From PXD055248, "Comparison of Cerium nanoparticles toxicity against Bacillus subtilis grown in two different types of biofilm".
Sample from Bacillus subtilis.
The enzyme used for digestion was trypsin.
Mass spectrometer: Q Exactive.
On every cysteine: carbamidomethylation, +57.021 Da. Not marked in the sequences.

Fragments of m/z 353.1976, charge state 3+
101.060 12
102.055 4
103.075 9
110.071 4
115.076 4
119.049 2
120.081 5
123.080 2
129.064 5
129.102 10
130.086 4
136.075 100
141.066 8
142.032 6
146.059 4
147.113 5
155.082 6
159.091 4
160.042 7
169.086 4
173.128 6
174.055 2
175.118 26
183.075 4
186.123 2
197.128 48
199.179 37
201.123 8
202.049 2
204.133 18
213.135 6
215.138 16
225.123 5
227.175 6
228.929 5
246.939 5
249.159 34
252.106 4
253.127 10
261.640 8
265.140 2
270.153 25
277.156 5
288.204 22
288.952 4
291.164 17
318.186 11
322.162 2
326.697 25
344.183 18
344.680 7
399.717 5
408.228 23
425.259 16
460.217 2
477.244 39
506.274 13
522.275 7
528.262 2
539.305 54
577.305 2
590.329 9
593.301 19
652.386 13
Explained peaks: {"y1": 175.118, "y2": 288.204, "y3": 425.259, "y3 2+": 213.135, "y4": 539.305, "y4 2+": 270.153, "y5": 652.386, "y5 2+": 326.697, "y6 2+": 408.228, "y4-NH3": 522.275, "y4-NH3 2+": 261.640, "y5-NH3 2+": 318.186, "y6-NH3 2+": 399.717, "b2-H2O": 225.123, "a1": 102.055, "a2": 215.138, "int LY-CO": 249.159, "int NH": 252.106, "int LY": 277.156, "Imm-H": 110.071, "Imm-Y": 136.075}
Top hit: ELYINHLR
Est. probability: 99%
Mods: none
Monoisotopic mass: 1056.5716 Da
Mass error: -0.6 ppm
Matched intensity: 52%
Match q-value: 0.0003
Measured neutral mass: 1056.571 Da
Order taken from the database: E1-L2